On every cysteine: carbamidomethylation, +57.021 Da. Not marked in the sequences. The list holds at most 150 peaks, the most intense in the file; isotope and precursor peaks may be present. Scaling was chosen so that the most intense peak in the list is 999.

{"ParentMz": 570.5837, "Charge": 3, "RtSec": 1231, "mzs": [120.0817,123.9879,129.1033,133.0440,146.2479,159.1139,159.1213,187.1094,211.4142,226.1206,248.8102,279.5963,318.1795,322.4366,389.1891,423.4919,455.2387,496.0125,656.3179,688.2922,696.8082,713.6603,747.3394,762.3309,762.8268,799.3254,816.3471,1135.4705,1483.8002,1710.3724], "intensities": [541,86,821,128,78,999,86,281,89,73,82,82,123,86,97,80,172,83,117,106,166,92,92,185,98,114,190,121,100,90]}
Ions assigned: 120.0817: imm(F); 129.1033: y1-18; 133.0440: imm(C(cam)); 159.1139: a2; 187.1094: b2; 318.1795: y3; 389.1891: int(MKE); 455.2387: y4; 656.3179: y6; 688.2922: y12-17(2+); 696.8082: y12(2+); 747.3394: b7; 762.3309: y13(2+); 762.8268: y13(2+) iso1; 799.3254: y7-17; 816.3471: y7; 1135.4705: y10
Putative peptide: SVMKEDGFCSNHGNK [99%]
Intensity explained: 80% | Bond coverage: 8 of 14 | Protein: E3 ubiquitin-protein ligase (LOC113498820, A0A7E5W2M6) | Taxon: Trichoplusia ni | Precursor neutral mass: 1708.729 Da

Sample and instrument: The sample is from Trichoplusia ni. Conditions of this sample: strain: High Five cells; material: purified recombinant human UBR4/KCMF1/CALM1 complex with copurified insect proteins; extract: HisTrap affinity and size-exclusion purification. Peptides were produced with trypsin as the protease. The fragmentation method was HCD, and the measurements were made on Orbitrap Exploris 480.